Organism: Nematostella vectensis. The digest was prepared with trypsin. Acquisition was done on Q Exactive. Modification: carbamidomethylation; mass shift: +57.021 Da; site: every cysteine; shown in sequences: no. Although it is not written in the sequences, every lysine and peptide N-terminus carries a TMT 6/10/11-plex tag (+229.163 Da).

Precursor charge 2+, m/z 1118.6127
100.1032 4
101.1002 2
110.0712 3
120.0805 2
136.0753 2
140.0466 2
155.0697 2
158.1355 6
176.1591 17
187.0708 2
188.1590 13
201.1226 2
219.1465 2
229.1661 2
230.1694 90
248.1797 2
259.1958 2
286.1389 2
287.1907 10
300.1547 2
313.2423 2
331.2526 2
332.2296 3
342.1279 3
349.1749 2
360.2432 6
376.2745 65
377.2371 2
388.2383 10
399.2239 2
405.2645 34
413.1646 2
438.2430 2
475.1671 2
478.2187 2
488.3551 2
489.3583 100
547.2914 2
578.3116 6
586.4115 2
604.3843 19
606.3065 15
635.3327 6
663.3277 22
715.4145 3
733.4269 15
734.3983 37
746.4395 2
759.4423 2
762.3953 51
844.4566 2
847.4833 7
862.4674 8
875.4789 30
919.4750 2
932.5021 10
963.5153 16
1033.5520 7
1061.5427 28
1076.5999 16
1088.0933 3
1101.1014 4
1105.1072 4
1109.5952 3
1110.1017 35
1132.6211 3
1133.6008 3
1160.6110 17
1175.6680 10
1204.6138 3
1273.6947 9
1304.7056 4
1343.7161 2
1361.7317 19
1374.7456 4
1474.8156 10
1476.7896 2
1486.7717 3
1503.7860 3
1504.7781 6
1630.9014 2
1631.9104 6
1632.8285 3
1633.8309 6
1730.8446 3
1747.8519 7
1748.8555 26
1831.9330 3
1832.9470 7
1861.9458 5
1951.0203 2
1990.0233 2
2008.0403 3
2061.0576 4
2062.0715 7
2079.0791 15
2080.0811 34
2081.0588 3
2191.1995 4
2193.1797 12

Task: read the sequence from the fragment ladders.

The neutral mass calculated from the precursor m/z 1118.6127 and charge 2+ is 2235.211 Da.

With water plus a proton (19.018) as the starting point, the y ladder from the C-terminus reads:
y1 376.2745: +357.2567 = K(+229.16)
y2 489.3583: +113.0838 = L/I
y3 604.3843: +115.0260 = D
y4 733.4269: +129.0426 = E
y5 862.4674: +129.0405 = E
y6 963.5153: +101.0479 = T
y7 1076.5999: +113.0846 = L/I
y8 1175.6680: +99.0681 = V
y9 1304.7056: +129.0376 = E
y10 1361.7317: +57.0261 = G
y11 1474.8156: +113.0839 = L/I
y 1630.9014: +156.0858 = maybe R, or G + V; order not shown
Difference between MH+ and the last y ion: 605.32 = residues left unassigned

Stepping through the b ions from the N-terminus, beginning from a proton (1.007):
b1 287.1907: +286.1834 = G with the terminal +229.16
b2 388.2383: +101.0476 = T
b 606.3065: +218.0682 = maybe A + M(+15.99), or M + S; order not shown
b 663.3277: +57.0212 = G
b 762.3953: +99.0676 = V
b 875.4789: +113.0836 = L/I
b 932.5021: +57.0232 = G
b 1061.5427: +129.0406 = E
b 1160.6110: +99.0683 = V
b 1273.6947: +113.0837 = L/I
b 1374.7456: +101.0509 = T
b 1503.7860: +129.0404 = E
b 1632.8285: +129.0425 = E
b 1747.8519: +115.0234 = D
Last b ion to whole peptide (MH+, less water): 470.36 = maybe K(+229.16) + L/I; order not shown

Together the steps give GT<gap 218.0682>GVLGEVLTEEDLK, with each open stretch written as its mass. Leu and Ile weigh the same, so both are written L.

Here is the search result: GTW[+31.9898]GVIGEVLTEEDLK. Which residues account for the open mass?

218.0682 = W[+31.9898] (calculated 218.069)
Whole peptide: calculated 2235.204 Da, measured 2235.211.

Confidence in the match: very likely, 90%
Annotated peaks: 376.2745 (y(1)+), 489.3583 (y(2)+), 604.3843 (y(3)+), 733.4269 (y(4)+), 862.4674 (y(5)+), 963.5153 (y(6)+), 1076.5999 (y(7)+), 1175.6680 (y(8)+), 1304.7056 (y(9)+), 1361.7317 (y(10)+), 1474.8156 (y(11)+), 1630.9014 (y(13)+), 287.1907 (b(1)+), 388.2383 (b(2)+), 606.3065 (b(3)+), 663.3277 (b(4)+), 762.3953 (b(5)+), 875.4789 (b(6)+), 932.5021 (b(7)+), 1061.5427 (b(8)+), 1160.6110 (b(9)+), 1273.6947 (b(10)+), 1374.7456 (b(11)+), 1503.7860 (b(12)+), 1632.8285 (b(13)+), 1747.8519 (b(14)+), 715.4145 (y(4)-H2O+), 844.4566 (y(5)-H2O+), 1343.7161 (y(10)-H2O+), 1831.9330 (y(14)-NH3+), 259.1958 (a(1)+), 360.2432 (a(2)+), 578.3116 (a(3)+), 635.3327 (a(4)+), 734.3983 (a(5)+), 847.4833 (a(6)+), 1033.5520 (a(8)+), 1132.6211 (a(9)+), 1109.5952 (p-H2O++), 1110.1017 (p-NH3++), 187.0708 (int. GE), 286.1389 (int. GEV), 300.1547 (int. IGE), 399.2239 (int. VIGE), 475.1671 (int. TEED), 230.1694 (whole tag)